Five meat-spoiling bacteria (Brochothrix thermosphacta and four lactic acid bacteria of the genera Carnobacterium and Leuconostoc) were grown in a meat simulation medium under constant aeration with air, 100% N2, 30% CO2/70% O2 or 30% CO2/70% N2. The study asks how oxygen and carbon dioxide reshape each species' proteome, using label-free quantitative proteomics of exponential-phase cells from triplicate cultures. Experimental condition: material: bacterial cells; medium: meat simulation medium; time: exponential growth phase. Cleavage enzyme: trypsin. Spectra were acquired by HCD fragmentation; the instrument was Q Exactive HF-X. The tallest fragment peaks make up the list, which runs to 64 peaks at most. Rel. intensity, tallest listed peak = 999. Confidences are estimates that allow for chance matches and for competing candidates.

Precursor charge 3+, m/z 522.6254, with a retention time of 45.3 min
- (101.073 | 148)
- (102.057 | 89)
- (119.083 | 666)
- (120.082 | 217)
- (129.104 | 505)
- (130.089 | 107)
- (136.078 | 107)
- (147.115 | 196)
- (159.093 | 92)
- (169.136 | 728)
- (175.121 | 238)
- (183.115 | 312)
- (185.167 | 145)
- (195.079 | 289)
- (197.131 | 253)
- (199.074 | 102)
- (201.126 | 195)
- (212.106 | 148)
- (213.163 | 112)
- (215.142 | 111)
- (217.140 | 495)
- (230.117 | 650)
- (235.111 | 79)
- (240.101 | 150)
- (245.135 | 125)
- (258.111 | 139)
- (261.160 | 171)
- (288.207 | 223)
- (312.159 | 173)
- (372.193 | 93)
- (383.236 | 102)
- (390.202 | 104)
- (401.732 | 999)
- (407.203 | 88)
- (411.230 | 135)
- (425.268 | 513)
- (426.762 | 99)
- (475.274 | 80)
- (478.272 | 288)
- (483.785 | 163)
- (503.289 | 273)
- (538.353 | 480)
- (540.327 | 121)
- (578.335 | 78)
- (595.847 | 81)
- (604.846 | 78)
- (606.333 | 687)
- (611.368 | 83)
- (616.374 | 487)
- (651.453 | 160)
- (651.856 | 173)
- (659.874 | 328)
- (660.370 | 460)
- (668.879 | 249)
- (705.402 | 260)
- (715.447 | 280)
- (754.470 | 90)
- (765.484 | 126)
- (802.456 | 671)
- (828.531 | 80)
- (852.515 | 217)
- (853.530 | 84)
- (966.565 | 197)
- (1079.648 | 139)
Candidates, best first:
  TQQELNSNLLHLR (near certain)
Formula: C66H112N22O22 | Backbone bonds with an ion: 10 of 12 | From protein: Septation ring formation regulator EzrA (ezrA, A0A7Z8CXH2) | Species: Carnobacterium divergens | Precursor neutral mass: 1564.854 Da | Order not fixed by the main ion series: T1-Q2, N8-L9
What each peak is: y1 (175.121), y2 (288.207), y3 (425.268), y4 (538.353), y6 (765.484), y7 (852.515), y7²⁺ (426.762), y8 (966.565), y8²⁺ (483.785), y9 (1079.648), y9²⁺ (540.327), y10²⁺ (604.846), y11²⁺ (668.879), b2 (230.117), y8-NH3²⁺ (475.274), y10-H2O²⁺ (595.847), y11-H2O²⁺ (659.874), y11-NH3²⁺ (660.370), b2-H2O (212.106), immonium Q (101.073), immonium E (102.057)